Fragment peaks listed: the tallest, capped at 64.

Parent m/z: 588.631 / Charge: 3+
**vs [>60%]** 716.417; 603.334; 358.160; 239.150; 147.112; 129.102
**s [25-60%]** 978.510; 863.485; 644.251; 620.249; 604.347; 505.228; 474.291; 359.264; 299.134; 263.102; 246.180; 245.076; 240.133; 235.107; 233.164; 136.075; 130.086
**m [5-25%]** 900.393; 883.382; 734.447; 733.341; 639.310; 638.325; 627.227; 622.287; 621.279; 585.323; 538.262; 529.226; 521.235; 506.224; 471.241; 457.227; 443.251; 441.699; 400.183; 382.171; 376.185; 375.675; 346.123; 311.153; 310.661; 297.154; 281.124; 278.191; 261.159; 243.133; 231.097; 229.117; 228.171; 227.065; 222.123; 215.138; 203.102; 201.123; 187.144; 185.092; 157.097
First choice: QKPSNTEDFIEDIVK via the M+1 peak
Confidence: 90%
PTMs: none; Formula: C77H123N19O28; Calculated mass: 1761.8785 Da; Matched intensity: 82%; Bond coverage: 8 of 14; Neutral mass: 1762.871 Da (M+1 peak); Residues the ladder does not order: Q1-E7
Ion assignments: 147.112 (y1); 246.180 (y2); 359.264 (y3); 474.291 (y4); 603.334 (y5); 716.417 (y6); 863.485 (y7); 978.510 (y8); 129.102 (y1-H2O); 130.086 (y1-NH3); 228.171 (y2-H2O); 585.323 (y5-H2O); 239.150 (b2-H2O); 240.133 (b2-NH3); 538.262 (b5-NH3); 638.325 (b6-H2O); 639.310 (b6-NH3); 883.382 (b8-NH3); 441.699 (b8-H2O^2+); 157.097 (internal-PS-CO); 185.092 (internal-PS); 201.123 (internal-DI-CO); 203.102 (internal-TE-CO); 215.138 (internal-IE-CO); 227.065 (internal-ED-H2O); 229.117 (internal-DI); 231.097 (internal-TE); 233.164 (internal-FI-CO); 235.107 (internal-DF-CO); 243.133 (internal-IE); 245.076 (internal-ED); 261.159 (internal-FI); 263.102 (internal-DF); 281.124 (internal-PSN-H2O); 299.134 (internal-PSN); 346.123 (internal-TED); 358.160 (internal-IED); 376.185 (internal-DFI); 400.183 (internal-PSNT); 457.227 (internal-EDIV); 471.241 (internal-IEDI); 505.228 (internal-EDFI); 529.226 (internal-PSNTE); 644.251 (internal-PSNTED)

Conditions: Sample origin: Homo sapiens. Recorded for this sample: strain: HEK293; material: NOX4 co-immunoprecipitate from cell lysate; treatment: bait: anti-NOX4 antibody; mixed: NOX4 overexpressing versus control HEK293 cells; fraction: gel slice 06. The protein sample was treated with trypsin for digestion. Fragmentation type: HCD.